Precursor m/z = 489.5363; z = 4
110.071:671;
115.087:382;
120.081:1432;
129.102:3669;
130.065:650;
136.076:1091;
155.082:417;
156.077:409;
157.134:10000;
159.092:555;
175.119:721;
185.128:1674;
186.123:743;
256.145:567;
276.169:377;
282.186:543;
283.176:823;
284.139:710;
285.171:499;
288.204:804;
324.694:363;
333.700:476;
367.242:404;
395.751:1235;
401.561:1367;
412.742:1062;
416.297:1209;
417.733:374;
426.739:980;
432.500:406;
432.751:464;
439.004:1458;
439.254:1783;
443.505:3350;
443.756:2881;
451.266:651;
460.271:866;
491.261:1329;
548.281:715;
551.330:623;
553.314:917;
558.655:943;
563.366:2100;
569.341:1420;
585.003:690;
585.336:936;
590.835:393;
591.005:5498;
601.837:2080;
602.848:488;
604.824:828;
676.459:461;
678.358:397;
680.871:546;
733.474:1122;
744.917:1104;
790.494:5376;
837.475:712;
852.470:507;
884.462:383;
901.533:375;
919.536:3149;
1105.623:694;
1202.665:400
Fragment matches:
ion	m/z
F immonium	120.08
internal PG	155.08
a2	157.13
W immonium	159.09
y1	175.12
b2	185.13
internal GK	186.12
internal PW-CO	256.15
internal FK	276.17
internal PGK	283.18
internal PW	284.14
y2	288.20
y6^2+	367.24
y7^2+	395.75
y10^3+	401.56
y3	416.30
y16^4+	443.51
y16^4+ iso1	443.76
y8-H2O^2+	451.27
y8^2+	460.27
y9^2+	553.31
y15^3+	558.66
y4	563.37
internal PGKKGT	569.34
y16^3+	591.01
y10^2+	601.84
y5	676.46
y12^2+	680.87
y6	733.47
y13^2+	744.92
y7	790.49
y15^2+	837.48
y8-H2O	901.53
y8	919.54
y9	1105.62
y10	1202.67
Rank 1: AIPGKKGTPWEGGLFKLR (confidence 99%)
Modifications: none | Monoisotopic mass: 1954.1153 Da | From protein: SUMO-conjugating enzyme UBC9 (UBE2I, P63279) | Residues: 44-61 | Neutral mass: 1954.116 Da

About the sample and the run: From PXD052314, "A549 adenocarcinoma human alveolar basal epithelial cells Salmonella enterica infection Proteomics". Organisms in this study: Escherichia coli and Homo sapiens. No protease digestion was performed before the peptides were measured. The instrument in this experiment was Orbitrap Exploris 480; ions were fragmented by HCD.